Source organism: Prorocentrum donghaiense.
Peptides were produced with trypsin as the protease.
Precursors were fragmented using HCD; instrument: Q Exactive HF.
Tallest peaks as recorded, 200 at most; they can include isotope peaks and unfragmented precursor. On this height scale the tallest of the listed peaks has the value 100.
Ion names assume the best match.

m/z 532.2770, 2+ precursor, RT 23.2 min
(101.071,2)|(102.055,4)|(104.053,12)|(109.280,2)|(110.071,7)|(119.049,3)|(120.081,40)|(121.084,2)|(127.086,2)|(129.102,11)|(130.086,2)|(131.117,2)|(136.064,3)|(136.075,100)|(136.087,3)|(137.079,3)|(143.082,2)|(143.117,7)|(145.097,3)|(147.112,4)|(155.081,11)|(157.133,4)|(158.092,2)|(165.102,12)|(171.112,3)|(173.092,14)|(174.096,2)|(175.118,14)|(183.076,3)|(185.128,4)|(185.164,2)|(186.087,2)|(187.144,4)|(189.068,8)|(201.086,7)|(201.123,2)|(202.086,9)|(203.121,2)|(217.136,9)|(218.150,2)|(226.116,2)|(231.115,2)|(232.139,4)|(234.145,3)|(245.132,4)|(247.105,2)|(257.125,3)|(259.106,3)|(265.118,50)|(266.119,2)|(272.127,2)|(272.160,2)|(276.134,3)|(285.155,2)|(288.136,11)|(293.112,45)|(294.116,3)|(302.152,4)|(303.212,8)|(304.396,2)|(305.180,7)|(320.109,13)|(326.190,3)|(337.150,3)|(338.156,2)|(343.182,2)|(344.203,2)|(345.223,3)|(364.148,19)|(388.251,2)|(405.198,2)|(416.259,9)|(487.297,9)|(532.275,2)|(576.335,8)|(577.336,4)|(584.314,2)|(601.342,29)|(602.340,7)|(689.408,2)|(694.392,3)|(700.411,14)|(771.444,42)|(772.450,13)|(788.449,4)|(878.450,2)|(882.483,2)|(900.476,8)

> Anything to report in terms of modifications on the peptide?
Nope.

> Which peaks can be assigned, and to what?
175.118 y1 +R | 232.139 y2 +G | 345.223 y3 +L | 416.259 y4 +A | 487.297 y5 +A | 601.342 y6 +N | 700.411 y7 +V | 771.444 y8 +A | 900.476 y9 +E | 293.112 b2 +YE | 364.148 b3 +A | 158.092 y1-NH3 | 584.314 y6-NH3 | 882.483 y9-H2O | 265.118 a2 | 532.275 parent 2+ | 143.082 internal AA | 143.117 internal AV-CO | 157.133 internal AL-CO | 171.112 internal AV | 173.092 internal EA-CO | 183.076 internal EA-H2O | 185.128 internal AL | 186.087 internal NA | 201.086 internal EA | 257.125 internal NAA | 285.155 internal AVN | 102.055 E immonium | 136.075 Y immonium | 137.079 Y immonium 13C | 174.096 internal EA-CO 13C | 266.119 a2 13C | 294.116 b2 13C | 602.340 y6 13C | 772.450 y8 13C

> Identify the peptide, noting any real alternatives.
YEAVNAALGR
Assignment confidence: firm, 99%
Other possibilities: none found

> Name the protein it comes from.
Peridinin-chlorophyll a-binding protein (PCP, A0A2U8YM09), residues 300 to 309; number of other genes with the same peptide: 1.

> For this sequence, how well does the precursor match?
theoretical_mz=532.2802; error=-6.0 ppm.